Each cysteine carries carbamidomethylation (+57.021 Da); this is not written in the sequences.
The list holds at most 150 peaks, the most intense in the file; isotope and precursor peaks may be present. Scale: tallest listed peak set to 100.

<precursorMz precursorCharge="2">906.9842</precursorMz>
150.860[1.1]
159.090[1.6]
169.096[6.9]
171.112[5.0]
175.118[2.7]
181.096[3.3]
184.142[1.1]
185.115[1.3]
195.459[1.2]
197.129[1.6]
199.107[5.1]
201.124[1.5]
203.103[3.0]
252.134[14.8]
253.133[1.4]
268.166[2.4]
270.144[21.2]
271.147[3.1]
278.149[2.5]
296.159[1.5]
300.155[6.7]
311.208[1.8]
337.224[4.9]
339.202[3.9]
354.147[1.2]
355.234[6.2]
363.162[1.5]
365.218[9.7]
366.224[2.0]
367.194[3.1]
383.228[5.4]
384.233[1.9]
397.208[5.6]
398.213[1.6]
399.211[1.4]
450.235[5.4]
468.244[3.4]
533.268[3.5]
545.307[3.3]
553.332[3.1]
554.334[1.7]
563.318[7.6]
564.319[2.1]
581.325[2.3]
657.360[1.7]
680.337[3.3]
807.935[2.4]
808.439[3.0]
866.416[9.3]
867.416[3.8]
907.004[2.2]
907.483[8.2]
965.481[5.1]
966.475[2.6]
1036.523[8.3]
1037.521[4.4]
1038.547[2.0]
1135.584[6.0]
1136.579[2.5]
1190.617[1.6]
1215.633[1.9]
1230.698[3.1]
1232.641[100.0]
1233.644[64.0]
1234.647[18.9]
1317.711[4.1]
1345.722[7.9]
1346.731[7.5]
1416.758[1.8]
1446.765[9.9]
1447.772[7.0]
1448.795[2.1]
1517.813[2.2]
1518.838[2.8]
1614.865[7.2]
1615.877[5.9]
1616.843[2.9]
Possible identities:
1) PTPATLPVAVWFGATER	secure
PTMs: none
Monoisotopic mass: 1811.9570 Da
Share of listed intensity explained: 81%
Order taken from the database: P1-T2, G13-E16
What each peak is: 159.090: immonium W | 169.096: PA internal | 171.112: a(2) | 175.118: y(1) | 181.096: b(2)-H2O | 197.129: PV internal | 199.107: b(2) | 252.134: TPA-H2O internal | 268.166: a(3) | 270.144: TPA internal | 271.147: TPA internal isotope | 278.149: b(3)-H2O | 296.159: b(3) | 339.202: a(4) | 367.194: b(4) | 383.228: PATL internal | 384.233: PATL internal isotope | 450.235: b(5)-H2O | 468.244: b(5) | 533.268: y(5) | 553.332: a(6) | 554.334: a(6) isotope | 563.318: b(6)-H2O | 564.319: b(6)-H2O isotope | 581.325: b(6) | 680.337: y(6) | 807.935: y(15) 2+ | 808.439: y(15) 2+ isotope | 866.416: y(7) | 867.416: y(7) isotope | 965.481: y(8) | 1036.523: y(9) | 1037.521: y(9) isotope | 1135.584: y(10) | 1136.579: y(10) isotope | 1215.633: y(11)-NH3 | 1232.641: y(11) | 1233.644: y(11) isotope | 1234.647: y(11) 2nd isotope | 1345.722: y(12) | 1346.731: y(12) isotope | 1446.765: y(13) | 1447.772: y(13) isotope | 1517.813: y(14) | 1614.865: y(15) | 1615.877: y(15) isotope

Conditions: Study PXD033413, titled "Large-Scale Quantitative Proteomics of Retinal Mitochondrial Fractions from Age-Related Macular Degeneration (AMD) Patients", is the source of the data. Sample organism: Homo sapiens. Sample conditions: material: retinal pigment epithelium, organelle-enriched fraction; clinical group: no AMD (Minnesota Grading System stage 1). Proteins were proteolysed with trypsin. Mass spectrometer: Orbitrap Fusion Lumos.